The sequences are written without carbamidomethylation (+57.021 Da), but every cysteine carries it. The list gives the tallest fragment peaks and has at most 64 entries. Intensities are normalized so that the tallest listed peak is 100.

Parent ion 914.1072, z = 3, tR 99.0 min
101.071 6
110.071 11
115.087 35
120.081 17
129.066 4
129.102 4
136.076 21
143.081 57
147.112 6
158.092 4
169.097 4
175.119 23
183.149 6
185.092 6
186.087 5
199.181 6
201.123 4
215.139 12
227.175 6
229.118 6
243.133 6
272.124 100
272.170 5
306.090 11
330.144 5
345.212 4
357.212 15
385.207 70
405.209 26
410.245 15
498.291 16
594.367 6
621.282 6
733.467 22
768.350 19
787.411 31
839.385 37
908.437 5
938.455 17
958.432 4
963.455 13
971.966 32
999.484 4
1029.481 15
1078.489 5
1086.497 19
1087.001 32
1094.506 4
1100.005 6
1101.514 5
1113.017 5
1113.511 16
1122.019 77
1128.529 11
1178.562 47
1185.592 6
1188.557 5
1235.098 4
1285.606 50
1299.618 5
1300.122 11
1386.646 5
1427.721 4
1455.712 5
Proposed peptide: (carb)-VEILANDQGNRTTPSYVAFTDTER (tentative, 50%) / (carb)-VEIIANDQGNRTTPSYVAFTDTER (tentative, 50%)
The I/L forms fit the peaks equally well.
Annotated peaks for the first candidate: 175.119 (y1) | 405.209 (y3) | 621.282 (y5) | 768.350 (y6) | 839.385 (y7) | 938.455 (y8) | 1101.514 (y9) | 1188.557 (y10) | 1285.606 (y11) | 1386.646 (y12) | 971.966 (y17(2+)) | 1029.481 (y18(2+)) | 1086.497 (y19(2+)) | 1122.019 (y20(2+)) | 1178.562 (y21(2+)) | 1235.098 (y22(2+)) | 1299.618 (y23(2+)) | 143.081 (b1) | 272.124 (b2) | 385.207 (b3) | 498.291 (b4) | 1455.712 (b13) | 158.092 (y1-NH3) | 963.455 (y17-NH3(2+)) | 1113.017 (y20-H2O(2+)) | 1113.511 (y20-NH3(2+)) | 115.087 (a1) | 357.212 (a3) | 1427.721 (a13) | 908.437 (parent-NH3(3+)) | 185.092 (internal PS) | 186.087 (internal AN) | 199.181 (internal IL-CO) | 215.139 (internal EI-CO) | 227.175 (internal IL) | 243.133 (internal EI) | 101.071 (Imm-Q) | 120.081 (Imm-F) | 136.076 (Imm-Y) | 1087.001 (y19(2+) 13C) | 1300.122 (y23(2+) 13C)

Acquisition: In terms of species, the sample is from Homo sapiens. Conditions of this sample: material: T lymphocyte nuclei; extract: TiO2 phosphopeptide enrichment; silac mix: resting vs IL-2 stimulated 5 min. Digestion was done with trypsin. Dissociation method: HCD.